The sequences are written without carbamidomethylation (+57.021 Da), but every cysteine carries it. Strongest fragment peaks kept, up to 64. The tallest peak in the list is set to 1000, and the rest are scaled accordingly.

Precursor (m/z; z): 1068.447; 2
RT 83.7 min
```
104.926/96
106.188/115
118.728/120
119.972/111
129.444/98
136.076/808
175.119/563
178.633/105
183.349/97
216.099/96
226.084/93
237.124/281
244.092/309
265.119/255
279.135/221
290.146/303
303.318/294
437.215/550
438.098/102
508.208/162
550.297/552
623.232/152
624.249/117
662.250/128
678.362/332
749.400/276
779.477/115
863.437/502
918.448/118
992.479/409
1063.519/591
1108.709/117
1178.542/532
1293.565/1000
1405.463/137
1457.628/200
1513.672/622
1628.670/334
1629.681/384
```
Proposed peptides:
1. YTNEDGYDDAENAQLFDR, 0.99
Modified residues: none; Calculated mass: 2134.8716 Da; Share of listed intensity explained: 81%; Measured neutral mass: 2134.879 Da
Assigned peaks: 136.08 is imm(Y), 175.12 is y1, 216.10 is internal TN, 226.08 is internal NE-H2O, 237.12 is a2, 244.09 is internal NE, 265.12 is b2, 290.15 is y2, 437.22 is y3, 508.21 is b4, 550.30 is y4, 623.23 is b5, 662.25 is b6-H2O, 678.36 is y5, 749.40 is y6, 863.44 is y7, 992.48 is y8, 1063.52 is y9, 1178.54 is y10, 1293.57 is y11, 1513.67 is y13, 1628.67 is y14, 1629.68 is y14 13C

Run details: For digestion, trypsin was used. Precursor fragmentation: HCD.